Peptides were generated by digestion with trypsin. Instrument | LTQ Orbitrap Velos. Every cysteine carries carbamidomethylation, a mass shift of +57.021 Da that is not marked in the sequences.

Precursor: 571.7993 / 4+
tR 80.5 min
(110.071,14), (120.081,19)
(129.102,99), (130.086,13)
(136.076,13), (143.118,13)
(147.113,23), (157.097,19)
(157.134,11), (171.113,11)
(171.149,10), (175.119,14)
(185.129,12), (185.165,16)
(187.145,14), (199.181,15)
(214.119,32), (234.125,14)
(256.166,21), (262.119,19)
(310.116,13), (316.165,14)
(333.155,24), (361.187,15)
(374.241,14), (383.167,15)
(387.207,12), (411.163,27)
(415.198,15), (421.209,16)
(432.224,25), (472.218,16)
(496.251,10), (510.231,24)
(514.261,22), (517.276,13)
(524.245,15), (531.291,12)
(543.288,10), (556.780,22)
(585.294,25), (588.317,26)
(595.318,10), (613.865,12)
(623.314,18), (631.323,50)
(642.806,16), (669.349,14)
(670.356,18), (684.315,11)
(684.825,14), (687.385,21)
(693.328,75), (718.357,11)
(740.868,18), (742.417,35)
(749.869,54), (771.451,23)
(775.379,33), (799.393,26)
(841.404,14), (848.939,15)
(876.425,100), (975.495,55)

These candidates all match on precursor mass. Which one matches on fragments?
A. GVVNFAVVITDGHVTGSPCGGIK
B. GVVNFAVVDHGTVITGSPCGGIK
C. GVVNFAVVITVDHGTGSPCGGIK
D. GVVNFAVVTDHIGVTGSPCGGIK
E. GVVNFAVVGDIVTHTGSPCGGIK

Chosen: A (GVVNFAVVITDGHVTGSPCGGIK). Looking at matched b and y ions, we get 19 for A, 16 for B, 17 for C, 16 for D and 15 for E.

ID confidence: 99%
Fragment ions:
- 110.07: immonium H
- 120.08: immonium F
- 129.10: a2
- 130.09: y1-NH3
- 143.12: int(AV-CO)
- 147.11: y1
- 157.10: b2
- 171.11: int(AV)
- 214.12: int(VN)
- 234.13: int(NF-CO)
- 256.17: b3
- 262.12: int(NF)
- 310.12: int(DGH)
- 316.17: y6 2+
- 333.16: int(NFA)
- 361.19: int(VNF)
- 374.24: y4
- 411.16: int(TDGH)
- 432.22: int(VNFA)
- 517.28: b5
- 556.78: y11 2+
- 585.29: y12 2+
- 588.32: b6
- 631.32: y6
- 642.81: y13 2+
- 670.36: b7-NH3
- 687.39: b7
- 693.33: y14 2+
- 718.36: y7
- 740.87: y15-H2O 2+
- 749.87: y15 2+
- 775.38: y8
- 848.94: y17 2+
- 876.43: y9
- 975.50: y10